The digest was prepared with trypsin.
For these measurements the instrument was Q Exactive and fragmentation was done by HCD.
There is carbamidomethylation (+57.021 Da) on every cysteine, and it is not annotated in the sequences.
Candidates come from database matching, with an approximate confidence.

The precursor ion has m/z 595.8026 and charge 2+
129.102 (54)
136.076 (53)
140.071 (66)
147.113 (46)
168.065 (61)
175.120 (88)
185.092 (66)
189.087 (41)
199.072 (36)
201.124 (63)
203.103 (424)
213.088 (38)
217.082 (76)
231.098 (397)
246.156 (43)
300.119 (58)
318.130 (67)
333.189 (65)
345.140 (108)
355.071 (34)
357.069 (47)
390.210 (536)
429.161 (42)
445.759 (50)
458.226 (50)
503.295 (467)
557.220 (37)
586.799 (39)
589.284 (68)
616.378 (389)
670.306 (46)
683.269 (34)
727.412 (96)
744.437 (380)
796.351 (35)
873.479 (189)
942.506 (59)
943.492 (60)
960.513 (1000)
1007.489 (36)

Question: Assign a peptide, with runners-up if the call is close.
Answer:
  TESEQLLGSAR - 0.99

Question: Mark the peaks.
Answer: 960.513: y9, 390.210: y4, 503.295: y5, 203.103: a2, 231.098: b2, 616.378: y6, 744.437: y7, 873.479: y8, 345.140: int SEQ, 727.412: y7-NH3, 175.120: y1, 217.082: int ES, 318.130: b3, 333.189: y3, 943.492: y9-NH3, 942.506: y9-H2O, 300.119: b3-H2O, 458.226: int SEQL, 670.306: b6-H2O, 246.156: y2, 429.161: b4-H2O, 189.087: int ES-CO, 586.799: precursor-H2O++, 213.088: b2-H2O, 557.220: b5-H2O, 199.072: int ES-H2O

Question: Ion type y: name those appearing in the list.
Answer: y1, y2, y3, y4, y5, y6, y7, y8 and y9.

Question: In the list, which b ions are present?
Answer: b2 and b3.